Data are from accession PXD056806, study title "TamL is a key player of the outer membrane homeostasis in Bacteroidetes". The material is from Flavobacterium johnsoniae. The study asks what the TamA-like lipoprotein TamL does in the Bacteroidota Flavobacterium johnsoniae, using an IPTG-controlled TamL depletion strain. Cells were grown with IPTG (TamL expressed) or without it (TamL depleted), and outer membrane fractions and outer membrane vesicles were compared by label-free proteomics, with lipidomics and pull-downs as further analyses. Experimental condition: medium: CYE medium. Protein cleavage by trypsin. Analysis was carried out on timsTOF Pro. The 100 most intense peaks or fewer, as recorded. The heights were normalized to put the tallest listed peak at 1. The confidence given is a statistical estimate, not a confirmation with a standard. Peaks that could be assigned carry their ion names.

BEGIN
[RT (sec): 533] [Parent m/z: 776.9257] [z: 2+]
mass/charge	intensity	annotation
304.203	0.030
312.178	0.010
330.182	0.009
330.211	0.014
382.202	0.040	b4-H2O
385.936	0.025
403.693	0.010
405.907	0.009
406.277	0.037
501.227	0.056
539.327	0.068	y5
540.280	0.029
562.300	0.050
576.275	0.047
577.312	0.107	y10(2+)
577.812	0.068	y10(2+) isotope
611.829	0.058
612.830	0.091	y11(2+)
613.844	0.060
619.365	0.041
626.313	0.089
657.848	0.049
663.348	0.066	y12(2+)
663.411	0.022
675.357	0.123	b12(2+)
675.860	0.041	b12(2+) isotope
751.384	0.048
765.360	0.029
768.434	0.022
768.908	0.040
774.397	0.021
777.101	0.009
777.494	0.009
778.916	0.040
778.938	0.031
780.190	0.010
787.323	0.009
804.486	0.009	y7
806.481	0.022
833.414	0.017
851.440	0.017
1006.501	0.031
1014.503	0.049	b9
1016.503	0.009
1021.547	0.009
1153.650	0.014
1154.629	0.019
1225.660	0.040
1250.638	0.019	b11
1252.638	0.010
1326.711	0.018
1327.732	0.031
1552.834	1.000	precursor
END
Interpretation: NITAPHDHKHVVGK - 90%
Modified residues: none | Formula: C68H109N23O19 | Precursor mass error: +6.3 ppm | Backbone bonds with an ion: 7 of 13 | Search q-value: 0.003 | Source protein: L-glutamate gamma-semialdehyde dehydrogenase (SAMN05444388_101152, A0A1M5FX64) | Residues: 59-72 | Organism: Flavobacterium johnsoniae | Neutral mass: 1551.837 Da | Residues whose order the peaks leave open: N1-I2, P5-D7, H8-K9, H10-V11, G13-K14